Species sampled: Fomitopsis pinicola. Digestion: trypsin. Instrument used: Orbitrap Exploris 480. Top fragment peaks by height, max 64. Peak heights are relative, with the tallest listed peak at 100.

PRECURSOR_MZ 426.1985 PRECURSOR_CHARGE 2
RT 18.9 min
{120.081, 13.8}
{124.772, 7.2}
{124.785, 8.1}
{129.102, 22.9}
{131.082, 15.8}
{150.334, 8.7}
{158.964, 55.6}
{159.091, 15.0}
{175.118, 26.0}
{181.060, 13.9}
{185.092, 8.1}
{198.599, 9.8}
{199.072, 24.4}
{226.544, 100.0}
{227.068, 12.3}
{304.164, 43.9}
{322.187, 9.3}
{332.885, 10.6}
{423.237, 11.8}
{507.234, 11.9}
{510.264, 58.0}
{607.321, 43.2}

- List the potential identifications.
  EDPSTFR (0.99)

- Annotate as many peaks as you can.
  120.081 [immonium F]; 175.118 [y1+]; 185.092 [internal PS]; 227.068 [b2-H2O+]; 304.164 [y5++]; 322.187 [y2+]; 423.237 [y3+]; 510.264 [y4+]; 607.321 [y5+]